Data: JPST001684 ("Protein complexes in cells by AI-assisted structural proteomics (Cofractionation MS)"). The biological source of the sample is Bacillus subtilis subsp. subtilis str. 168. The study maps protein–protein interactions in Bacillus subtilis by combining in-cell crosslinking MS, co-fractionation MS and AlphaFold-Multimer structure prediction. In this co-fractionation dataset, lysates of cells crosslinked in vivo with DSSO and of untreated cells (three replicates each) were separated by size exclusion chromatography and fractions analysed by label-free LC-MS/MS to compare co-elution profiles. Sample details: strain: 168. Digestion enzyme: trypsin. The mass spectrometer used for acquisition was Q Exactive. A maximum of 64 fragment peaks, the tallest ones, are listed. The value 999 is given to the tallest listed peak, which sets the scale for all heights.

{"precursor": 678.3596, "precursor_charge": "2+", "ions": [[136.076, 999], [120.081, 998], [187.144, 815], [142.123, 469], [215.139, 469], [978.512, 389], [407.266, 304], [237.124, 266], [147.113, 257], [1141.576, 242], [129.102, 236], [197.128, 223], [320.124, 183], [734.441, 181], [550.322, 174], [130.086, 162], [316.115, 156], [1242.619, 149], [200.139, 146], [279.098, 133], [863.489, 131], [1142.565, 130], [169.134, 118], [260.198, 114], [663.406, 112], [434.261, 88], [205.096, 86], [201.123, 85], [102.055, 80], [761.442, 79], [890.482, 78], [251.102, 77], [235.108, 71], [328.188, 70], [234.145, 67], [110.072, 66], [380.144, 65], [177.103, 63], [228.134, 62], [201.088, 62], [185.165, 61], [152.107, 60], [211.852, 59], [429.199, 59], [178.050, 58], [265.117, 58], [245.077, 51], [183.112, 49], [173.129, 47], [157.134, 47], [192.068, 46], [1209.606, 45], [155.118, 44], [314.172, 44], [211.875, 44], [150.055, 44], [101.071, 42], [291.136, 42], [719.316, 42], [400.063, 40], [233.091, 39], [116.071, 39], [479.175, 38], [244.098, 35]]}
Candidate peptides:
#1 ITYDEAIE[Methyl]FLK, good, 90%
Mods: methylation on E8
Calculated mass: 1354.7020 Da
Intensity explained: 74%
Backbone bonds with an ion: 10 of 10
Source protein: Asparagine--tRNA ligase (asnS, P39772)
Residues: 277-287
Observed mass: 1354.705 Da
Stretches of unproven order: none
Interpreted peaks: 102.055 (imm E) | 120.081 (imm F) | 129.102 (y1-18) | 130.086 (y1-17) | 136.076 (imm Y) | 147.113 (y1) | 187.144 (a2) | 197.128 (b2-18) | 201.088 (internal EA) | 215.139 (b2) | 237.124 (internal TY-28) | 245.077 (internal DE) | 251.102 (internal YD-28) | 260.198 (y2) | 265.117 (internal TY) | 279.098 (internal YD) | 291.136 (internal E[Methyl]F) | 314.172 (internal EAI) | 316.115 (internal DEA) | 328.188 (internal AIE[Methyl]) | 380.144 (internal TYD) | 407.266 (y3) | 429.199 (internal DEAI) | 479.175 (internal YDEA) | 550.322 (y4) | 663.406 (y5) | 734.441 (y6) | 863.489 (y7) | 978.512 (y8) | 1141.576 (y9) | 1209.606 (b10) | 1242.619 (y10)